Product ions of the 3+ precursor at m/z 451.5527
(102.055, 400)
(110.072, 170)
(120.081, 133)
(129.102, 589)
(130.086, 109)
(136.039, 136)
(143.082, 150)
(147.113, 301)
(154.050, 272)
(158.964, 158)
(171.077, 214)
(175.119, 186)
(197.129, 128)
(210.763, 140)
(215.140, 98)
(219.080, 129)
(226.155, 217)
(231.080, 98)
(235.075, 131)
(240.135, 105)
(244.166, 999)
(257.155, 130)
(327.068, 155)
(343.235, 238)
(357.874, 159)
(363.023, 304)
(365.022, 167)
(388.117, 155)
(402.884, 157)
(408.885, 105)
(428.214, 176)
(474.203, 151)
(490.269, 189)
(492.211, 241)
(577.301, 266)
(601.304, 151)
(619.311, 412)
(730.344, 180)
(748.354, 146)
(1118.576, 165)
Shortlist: {"SM[+15.9949]KELEEM[+15.9949]VPK": 0.99}
Modified residues: oxidation on M2 and oxidation on M8
Elemental formula: C56H97N13O21S2
Precursor mass error: -0.1 ppm
Explained intensity: 60%
Backbone bonds with an ion: 8 of 10
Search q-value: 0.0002
Source protein: Small heat shock protein HSP20 (NCAV_0041, A0A2K5ANM0)
Position in protein: 38-48
Species: Candidatus Nitrosocaldus
Assignments:
147.113 → y1+
244.166 → y2+
343.235 → y3+
490.269 → y4+
619.311 → y5+
748.354 → y6+
1118.576 → y9+
235.075 → b2+
492.211 → b4+
129.102 → y1-H2O+
130.086 → y1-NH3+
226.155 → y2-H2O+
601.304 → y5-H2O+
730.344 → y6-H2O+
171.077 → b2-CH4SO+
428.214 → b4-CH4SO+
474.203 → b4-H2O+
197.129 → internal VP
102.055 → E immonium

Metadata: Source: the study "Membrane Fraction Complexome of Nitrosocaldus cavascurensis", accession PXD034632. The sample under study is from Candidatus Nitrosocaldus cavascurensis. Experimental condition: material: cell membrane fraction; medium: freshwater medium with 1 mM ammonium chloride and 1 mM pyruvate; setting: bioreactor batch culture at 68 °C, pH 7.0; extract: n-dodecyl-beta-D-maltoside solubilized membrane proteins, blue-native PAGE gel bands. Protease: trypsin. MS used: Q Exactive HF. Multiply charged fragments may be listed at their singly charged m/z, since the data were charge-deconvoluted.